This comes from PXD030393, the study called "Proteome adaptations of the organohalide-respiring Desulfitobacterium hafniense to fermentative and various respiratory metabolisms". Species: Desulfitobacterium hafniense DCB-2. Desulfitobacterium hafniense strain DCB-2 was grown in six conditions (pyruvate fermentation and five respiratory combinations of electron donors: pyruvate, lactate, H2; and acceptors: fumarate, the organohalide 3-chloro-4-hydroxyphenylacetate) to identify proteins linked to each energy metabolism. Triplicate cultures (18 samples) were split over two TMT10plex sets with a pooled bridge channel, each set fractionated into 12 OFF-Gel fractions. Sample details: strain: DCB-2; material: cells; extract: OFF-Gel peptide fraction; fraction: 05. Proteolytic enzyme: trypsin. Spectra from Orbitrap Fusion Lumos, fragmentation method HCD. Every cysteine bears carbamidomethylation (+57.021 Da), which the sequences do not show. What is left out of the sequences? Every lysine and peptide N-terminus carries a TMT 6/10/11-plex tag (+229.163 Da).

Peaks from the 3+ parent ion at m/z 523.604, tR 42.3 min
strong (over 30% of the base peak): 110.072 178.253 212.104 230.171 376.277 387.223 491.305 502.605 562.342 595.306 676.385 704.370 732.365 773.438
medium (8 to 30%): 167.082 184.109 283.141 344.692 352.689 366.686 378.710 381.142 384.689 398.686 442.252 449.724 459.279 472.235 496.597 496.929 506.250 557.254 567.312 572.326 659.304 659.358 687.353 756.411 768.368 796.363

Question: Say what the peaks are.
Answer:
376.277 → y1
491.305 → y2
562.342 → y3
676.385 → y4
773.438 → y5
387.223 → y5++
506.250 → b2
659.304 → b3
796.363 → b4
398.686 → b4++
659.358 → y4-NH3
756.411 → y5-NH3
378.710 → y5-NH3++
442.252 → b2-CH4SO
595.306 → b3-CH4SO
732.365 → b4-CH4SO
768.368 → a4
184.109 → int(PN-CO)
212.104 → int(PN)
283.141 → int(PNA)
110.072 → immonium H
230.171 → whole tag

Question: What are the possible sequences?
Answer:
#1 M(+15.99)EH(+15.99)HPNADK - 90%

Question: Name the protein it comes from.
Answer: Phenylalanine--tRNA ligase beta subunit (pheT, B8G0L9), residues 53 to 61.

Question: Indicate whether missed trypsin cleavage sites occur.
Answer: No, none.

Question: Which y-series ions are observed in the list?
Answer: y1, y2, y3, y4 and y5.

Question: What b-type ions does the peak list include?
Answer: b2, b3 and b4.